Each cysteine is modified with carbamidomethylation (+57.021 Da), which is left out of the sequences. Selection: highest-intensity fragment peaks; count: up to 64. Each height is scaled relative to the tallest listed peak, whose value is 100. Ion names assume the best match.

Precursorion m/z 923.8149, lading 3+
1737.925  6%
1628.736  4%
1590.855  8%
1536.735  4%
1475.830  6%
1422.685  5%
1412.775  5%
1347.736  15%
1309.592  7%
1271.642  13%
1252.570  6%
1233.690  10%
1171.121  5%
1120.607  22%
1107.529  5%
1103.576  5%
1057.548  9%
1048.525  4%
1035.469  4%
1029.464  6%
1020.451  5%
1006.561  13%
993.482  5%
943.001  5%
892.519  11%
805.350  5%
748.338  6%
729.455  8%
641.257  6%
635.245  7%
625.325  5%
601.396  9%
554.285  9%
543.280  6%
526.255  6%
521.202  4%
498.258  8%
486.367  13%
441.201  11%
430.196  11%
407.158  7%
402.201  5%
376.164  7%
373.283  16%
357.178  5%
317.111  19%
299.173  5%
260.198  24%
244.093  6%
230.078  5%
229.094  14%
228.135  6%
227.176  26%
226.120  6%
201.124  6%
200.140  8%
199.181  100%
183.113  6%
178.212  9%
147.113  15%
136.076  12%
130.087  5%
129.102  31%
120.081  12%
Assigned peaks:
147.113: y1 +K
260.198: y2 +I
373.283: y3 +I
486.367: y4 +I
601.396: y5 +D
729.455: y6 +Q
892.519: y7 +Y
1006.561: y8 +N
1120.607: y9 +N
1233.690: y10 +I
1347.736: y11 +N
1475.830: y12 +K
1590.855: y13 +D
1737.925: y14 +F
943.001: y15²⁺ +F
1271.642: y21²⁺
227.176: b2 +LI
543.280: b5 +SDN
129.102: y1-H2O
130.087: y1-NH3
1103.576: y9-NH3
1048.525: y17-NH3²⁺
526.255: b5-NH3
199.181: a2
183.113: int IS-H2O
200.140: int NI-CO
201.124: int IS
228.135: int NI
229.094: int NN
230.078: int DN
244.093: int QD
317.111: int SDN
357.178: int QDI
376.164: int NNF
407.158: int YQD
430.196: int ISDN
521.202: int NYQD
120.081: imm. F
136.076: imm. Y
Sequence: LISDNINNFFDKNINNYQDIIIK with an M+1 precursor
Reliability: 0.85
PTMs: none; Elemental formula: C125H194N32O39; Intensity explained: 77%; Bonds covered: 17 of 22; Residues whose order the peaks leave open: S3-N5, I6-N8

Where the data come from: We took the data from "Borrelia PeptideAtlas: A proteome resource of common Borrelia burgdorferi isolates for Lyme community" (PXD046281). The sample derives from Borreliella burgdorferi. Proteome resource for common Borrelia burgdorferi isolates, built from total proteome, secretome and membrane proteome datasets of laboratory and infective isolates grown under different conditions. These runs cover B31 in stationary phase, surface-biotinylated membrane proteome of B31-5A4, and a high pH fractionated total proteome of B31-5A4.